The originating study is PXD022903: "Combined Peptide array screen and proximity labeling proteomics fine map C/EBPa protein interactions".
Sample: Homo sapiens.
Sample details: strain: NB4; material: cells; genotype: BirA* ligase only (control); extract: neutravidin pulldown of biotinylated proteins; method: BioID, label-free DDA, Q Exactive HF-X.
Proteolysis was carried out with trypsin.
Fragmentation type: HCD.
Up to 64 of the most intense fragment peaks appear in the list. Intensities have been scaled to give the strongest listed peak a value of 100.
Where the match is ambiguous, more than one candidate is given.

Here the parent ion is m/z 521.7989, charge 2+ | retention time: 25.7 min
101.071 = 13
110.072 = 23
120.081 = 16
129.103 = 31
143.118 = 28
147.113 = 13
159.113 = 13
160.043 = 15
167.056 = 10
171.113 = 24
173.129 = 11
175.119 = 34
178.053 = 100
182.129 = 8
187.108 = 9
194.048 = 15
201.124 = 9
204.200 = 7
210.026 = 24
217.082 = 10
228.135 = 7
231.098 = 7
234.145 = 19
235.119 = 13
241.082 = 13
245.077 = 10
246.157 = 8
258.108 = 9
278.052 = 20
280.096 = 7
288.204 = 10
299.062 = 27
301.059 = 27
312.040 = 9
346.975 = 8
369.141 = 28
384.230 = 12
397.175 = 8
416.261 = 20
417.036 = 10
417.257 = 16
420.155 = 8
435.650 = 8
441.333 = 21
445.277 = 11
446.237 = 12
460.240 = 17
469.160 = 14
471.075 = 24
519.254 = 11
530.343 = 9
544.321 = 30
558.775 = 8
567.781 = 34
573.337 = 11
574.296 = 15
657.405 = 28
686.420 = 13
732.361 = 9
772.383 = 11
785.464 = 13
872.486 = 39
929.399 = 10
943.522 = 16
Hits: {"VAGELQAQVK": "secure, 99%"}
Theoretical neutral mass: 1041.5819 Da
Precursor error: +1.3 ppm
Intensity explained: 19%
Bonds covered: 7 of 9
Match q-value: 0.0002
Measured neutral mass: 1041.583 Da
Order taken from the database: A7-V9
Annotation: 147.113 y1, 445.277 y4, 573.337 y5, 686.420 y6, 872.486 y8, 943.522 y9, 171.113 b2, 228.135 b3, 129.103 y1-H2O, 143.118 a2, 101.071 Imm-Q